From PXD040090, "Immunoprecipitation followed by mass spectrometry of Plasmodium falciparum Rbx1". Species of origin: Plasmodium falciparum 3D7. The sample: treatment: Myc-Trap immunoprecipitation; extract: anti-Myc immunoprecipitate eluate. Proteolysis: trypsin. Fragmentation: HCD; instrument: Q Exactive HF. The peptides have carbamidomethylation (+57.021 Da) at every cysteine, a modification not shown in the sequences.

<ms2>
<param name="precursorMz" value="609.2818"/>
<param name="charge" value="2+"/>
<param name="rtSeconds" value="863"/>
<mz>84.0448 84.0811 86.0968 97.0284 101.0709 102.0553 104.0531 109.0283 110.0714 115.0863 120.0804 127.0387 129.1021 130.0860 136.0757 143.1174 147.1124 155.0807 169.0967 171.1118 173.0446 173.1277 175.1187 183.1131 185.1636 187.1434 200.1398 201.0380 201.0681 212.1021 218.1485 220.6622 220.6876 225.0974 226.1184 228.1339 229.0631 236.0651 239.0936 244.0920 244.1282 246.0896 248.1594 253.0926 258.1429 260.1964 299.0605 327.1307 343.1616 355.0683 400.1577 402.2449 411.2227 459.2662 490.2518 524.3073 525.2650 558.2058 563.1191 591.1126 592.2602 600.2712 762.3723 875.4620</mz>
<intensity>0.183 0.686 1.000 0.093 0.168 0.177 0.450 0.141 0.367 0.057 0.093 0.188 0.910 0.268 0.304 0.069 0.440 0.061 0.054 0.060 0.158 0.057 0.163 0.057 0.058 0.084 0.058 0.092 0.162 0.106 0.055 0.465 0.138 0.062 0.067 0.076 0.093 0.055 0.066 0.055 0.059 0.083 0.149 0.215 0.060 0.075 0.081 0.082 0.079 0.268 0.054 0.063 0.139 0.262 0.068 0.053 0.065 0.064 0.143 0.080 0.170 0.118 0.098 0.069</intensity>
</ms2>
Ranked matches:
  INDEQINDEK (0.90)
Formula: C49H80N14O22
Theoretical neutral mass: 1216.5572 Da
Precursor mass error: -6.7 ppm
Share of listed intensity explained: 40%
Bond coverage: 4 of 9
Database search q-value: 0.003
Observed mass: 1216.549 Da
Residues the ladder does not order: I1-N2, E4-Q5, I6-E9
Assignments: imm(E-H2O) = 84.0448, imm(K-NH3) = 84.0811, imm(L/I) = 86.0968, imm(Q) = 101.0709, imm(E) = 102.0553, y_1-H2O = 129.1021, y_1-NH3 = 130.0860, y_1 = 147.1124, a_2 = 200.1398, b_2 = 228.1339, y_2-H2O = 258.1429, b_3 = 343.1616, b_5 = 600.2712